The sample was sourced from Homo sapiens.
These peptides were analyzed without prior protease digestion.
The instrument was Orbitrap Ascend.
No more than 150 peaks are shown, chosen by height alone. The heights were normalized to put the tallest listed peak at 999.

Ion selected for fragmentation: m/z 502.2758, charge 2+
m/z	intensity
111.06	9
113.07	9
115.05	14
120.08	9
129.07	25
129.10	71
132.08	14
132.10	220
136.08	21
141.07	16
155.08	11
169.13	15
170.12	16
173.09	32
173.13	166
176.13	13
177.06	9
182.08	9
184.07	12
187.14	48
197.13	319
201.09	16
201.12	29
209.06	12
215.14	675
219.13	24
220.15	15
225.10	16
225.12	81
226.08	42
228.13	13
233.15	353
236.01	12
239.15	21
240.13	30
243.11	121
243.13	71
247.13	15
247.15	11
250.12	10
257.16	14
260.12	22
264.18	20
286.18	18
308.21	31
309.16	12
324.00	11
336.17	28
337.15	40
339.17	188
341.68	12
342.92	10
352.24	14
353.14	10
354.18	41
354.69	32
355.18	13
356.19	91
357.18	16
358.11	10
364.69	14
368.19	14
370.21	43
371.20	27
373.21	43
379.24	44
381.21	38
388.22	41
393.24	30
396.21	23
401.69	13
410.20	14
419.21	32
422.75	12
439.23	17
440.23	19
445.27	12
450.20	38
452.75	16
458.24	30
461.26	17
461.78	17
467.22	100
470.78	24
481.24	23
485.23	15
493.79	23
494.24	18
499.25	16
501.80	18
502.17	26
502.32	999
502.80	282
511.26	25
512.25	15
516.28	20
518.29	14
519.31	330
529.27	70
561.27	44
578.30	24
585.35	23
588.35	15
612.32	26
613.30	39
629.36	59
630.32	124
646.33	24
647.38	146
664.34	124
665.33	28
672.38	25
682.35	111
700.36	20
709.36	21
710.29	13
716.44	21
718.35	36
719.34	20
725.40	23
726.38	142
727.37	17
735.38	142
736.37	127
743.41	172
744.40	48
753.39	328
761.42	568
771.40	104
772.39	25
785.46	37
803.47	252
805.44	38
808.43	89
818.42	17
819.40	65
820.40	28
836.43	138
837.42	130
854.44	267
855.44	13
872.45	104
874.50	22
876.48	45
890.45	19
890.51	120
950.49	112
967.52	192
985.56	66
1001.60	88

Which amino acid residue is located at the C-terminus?
Leucine or isoleucine (L/I).

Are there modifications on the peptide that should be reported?
Modifications to report: none.

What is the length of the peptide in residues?
It has 9 residues.

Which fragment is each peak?
* 132.10 = y1 +L
* 233.15 = y2 +T
* 519.31 = y5 +KSA
* 647.38 = y6 +Q
* 761.42 = y7 +N
* 381.21 = y7++
* 874.50 = y8 +L
* 243.13 = b2 +EL
* 357.18 = b3 +N
* 485.23 = b4 +Q
* 700.36 = b6 +KS
* 771.40 = b7 +A
* 872.45 = b8 +T
* 286.18 = y3-H2O
* 373.21 = y4-H2O
* 629.36 = y6-H2O
* 743.41 = y7-H2O
* 744.40 = y7-NH3
* 225.12 = b2-H2O
* 339.17 = b3-H2O
* 467.22 = b4-H2O
* 682.35 = b6-H2O
* 341.68 = b6-H2O++
* 753.39 = b7-H2O
* 854.44 = b8-H2O
* 215.14 = a2
* 155.08 = int(AT-H2O)
* 173.09 = int(AT)
* 228.13 = int(LN)
* 243.11 = int(NQ)
* 257.16 = int(QK)
* 260.12 = int(SAT)
* 356.19 = int(LNQ)
* 371.20 = int(NQK)
* 388.22 = int(KSAT)
* 458.24 = int(NQKS)
* 855.44 = b8-H2O isotope

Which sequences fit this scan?
ELNQKSATL
Estimated probability: 99%
Other contenders: none found

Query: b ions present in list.
b2, b3, b4, b6, b7 and b8.

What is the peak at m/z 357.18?
m/z 357.18, ion b3, the first 3 residues (ELN), charge 1+.

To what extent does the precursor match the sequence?
Expected m/z 502.2746; deviation +2.5 ppm.

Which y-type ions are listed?
y1, y2, y5, y6, y7 and y8.